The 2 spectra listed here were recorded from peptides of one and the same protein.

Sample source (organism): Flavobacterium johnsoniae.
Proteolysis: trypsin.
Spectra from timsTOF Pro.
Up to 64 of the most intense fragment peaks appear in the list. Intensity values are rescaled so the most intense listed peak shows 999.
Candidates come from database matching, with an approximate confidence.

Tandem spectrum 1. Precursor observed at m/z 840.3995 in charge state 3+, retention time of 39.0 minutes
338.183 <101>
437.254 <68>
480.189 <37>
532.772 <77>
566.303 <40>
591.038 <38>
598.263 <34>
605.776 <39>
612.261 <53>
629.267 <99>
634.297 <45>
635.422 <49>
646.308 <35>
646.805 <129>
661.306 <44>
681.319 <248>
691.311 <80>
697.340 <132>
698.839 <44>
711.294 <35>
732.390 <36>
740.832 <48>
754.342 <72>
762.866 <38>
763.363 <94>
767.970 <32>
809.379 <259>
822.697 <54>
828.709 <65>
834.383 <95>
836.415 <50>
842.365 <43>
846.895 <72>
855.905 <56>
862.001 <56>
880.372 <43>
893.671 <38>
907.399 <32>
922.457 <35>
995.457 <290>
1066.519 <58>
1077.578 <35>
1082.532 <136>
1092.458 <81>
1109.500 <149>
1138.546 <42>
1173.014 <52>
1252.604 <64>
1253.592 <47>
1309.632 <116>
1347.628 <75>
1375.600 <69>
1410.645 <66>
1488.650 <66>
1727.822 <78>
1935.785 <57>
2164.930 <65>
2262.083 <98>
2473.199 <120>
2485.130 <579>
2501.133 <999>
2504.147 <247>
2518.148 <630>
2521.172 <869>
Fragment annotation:
* 338.18 = y2 +YR
* 437.25 = y3 +V
* 566.30 = y4 +E
* 681.32 = y5 +D
* 809.38 = y6 +Q
* 995.46 = y7 +W
* 1109.50 = y8 +N
* 605.78 = y9^2 +T
* 634.30 = y10^2 +G
* 691.31 = y11^2 +N
* 2262.08 = y19
* 629.27 = b5
* 1138.55 = b10
* 1252.60 = b11 +N
* 1309.63 = b12 +G
* 1410.65 = b13 +T
* 762.87 = b14^2 +N
* 855.91 = b15^2 +W
* 1173.01 = b20^2
* 1092.46 = y8-NH3
* 711.29 = y12-NH3^2
* 646.31 = b12-H2O^2
* 646.81 = b12-NH3^2
* 754.34 = b14-NH3^2
* 846.90 = b15-H2O^2
* 2164.93 = b19-NH3
* 834.38 = p-H2O^3
First choice: QEFSHPELLGNGTNWQDEVYR
Posterior probability: 90%
Other possibilities: n/a

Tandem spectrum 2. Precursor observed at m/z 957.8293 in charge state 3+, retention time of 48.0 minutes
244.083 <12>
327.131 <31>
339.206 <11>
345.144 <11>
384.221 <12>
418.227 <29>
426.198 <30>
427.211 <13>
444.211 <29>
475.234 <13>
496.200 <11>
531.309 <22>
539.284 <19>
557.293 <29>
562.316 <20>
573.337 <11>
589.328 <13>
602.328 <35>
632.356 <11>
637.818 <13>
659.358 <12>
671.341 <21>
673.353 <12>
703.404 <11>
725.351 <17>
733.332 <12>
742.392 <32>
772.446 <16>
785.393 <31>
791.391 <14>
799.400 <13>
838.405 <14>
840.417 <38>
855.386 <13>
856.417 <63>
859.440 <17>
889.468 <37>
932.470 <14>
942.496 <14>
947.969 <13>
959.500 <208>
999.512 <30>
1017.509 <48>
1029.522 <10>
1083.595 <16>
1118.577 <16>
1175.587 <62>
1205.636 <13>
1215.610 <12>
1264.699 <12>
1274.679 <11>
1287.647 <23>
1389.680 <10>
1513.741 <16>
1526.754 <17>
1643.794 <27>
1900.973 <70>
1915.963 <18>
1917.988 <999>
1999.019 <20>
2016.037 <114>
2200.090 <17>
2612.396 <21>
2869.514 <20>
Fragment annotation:
* 418.23 = y4
* 531.31 = y5 +L
* 703.40 = y7 +TA
* 889.47 = y9 +GE
* 1017.51 = y11 +GA
* 1118.58 = y12 +T
* 1175.59 = y13 +G
* 1274.68 = y14 +V
* 673.35 = y15^2 +A
* 2016.04 = y21
* 345.14 = b3 +DQT
* 444.21 = b4 +V
* 557.29 = b5 +L
* 671.34 = b6 +N
* 785.39 = b7 +N
* 856.42 = b8 +A
* 1526.75 = b14
* 942.50 = y10-H2O
* 999.51 = y11-H2O
* 1513.74 = y17-NH3
* 1900.97 = y20-H2O
* 1999.02 = y21-NH3
* 1205.64 = y25-H2O^2
* 327.13 = b3-H2O
* 426.20 = b4-H2O
* 539.28 = b5-H2O
* 838.41 = b8-H2O
* 339.21 = internal PLQ
First choice: DQTVLNNAPLQFGQAVGTGAGETALGDVK
Posterior probability: 99%
Other possibilities: n/a

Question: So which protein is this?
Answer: TonB-linked outer membrane protein, SusC/RagA family (SAMN05444388_102529, A0A1M5JH18).

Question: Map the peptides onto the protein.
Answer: QEFSHPELLGNGTNWQDEVYR (313-333), DQTVLNNAPLQFGQAVGTGAGETALGDVK (842-870).

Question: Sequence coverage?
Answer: The protein has 1059 residues and they cover 50 of them (5%).